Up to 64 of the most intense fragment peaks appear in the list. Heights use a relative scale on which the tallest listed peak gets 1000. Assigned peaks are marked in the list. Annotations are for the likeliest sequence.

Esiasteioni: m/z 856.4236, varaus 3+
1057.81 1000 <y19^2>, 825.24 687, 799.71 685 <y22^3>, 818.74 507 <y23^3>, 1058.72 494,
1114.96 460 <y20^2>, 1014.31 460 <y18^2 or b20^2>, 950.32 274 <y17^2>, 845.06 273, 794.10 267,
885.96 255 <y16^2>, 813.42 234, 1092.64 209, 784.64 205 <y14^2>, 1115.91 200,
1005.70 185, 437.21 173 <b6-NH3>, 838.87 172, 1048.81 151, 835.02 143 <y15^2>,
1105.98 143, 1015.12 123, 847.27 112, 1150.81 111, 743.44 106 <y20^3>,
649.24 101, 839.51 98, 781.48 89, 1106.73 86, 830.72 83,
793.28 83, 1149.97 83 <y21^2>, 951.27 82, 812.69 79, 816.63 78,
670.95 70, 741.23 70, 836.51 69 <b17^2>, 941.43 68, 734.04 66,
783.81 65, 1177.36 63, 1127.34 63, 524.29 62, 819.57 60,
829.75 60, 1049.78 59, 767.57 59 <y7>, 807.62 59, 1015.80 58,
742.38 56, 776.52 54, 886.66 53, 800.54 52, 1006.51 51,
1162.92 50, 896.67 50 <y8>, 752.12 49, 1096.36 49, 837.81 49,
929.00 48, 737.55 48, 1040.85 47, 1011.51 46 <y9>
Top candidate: GGGPANSQETTSALREDEEPLIAPK
Confidence: confident, 99%
Modified residues: none; Elemental formula: C107H175N31O42; Calculated monoisotopic mass: 2566.2511 Da; Backbone bonds with an ion: 12 of 24; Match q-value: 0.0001; Species: Trypanosoma brucei; Observed mass: 2566.249 Da

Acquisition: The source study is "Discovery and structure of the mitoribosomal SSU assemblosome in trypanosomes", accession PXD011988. Sample species: Trypanosoma brucei brucei TREU927. Recorded for this sample: strain: TREU927; material: affinity-purified mitoribosomal small subunit assembly intermediate. Cleaved with trypsin. Run on LTQ Orbitrap Elite. Fragment m/z values are accurate only to about 0.5.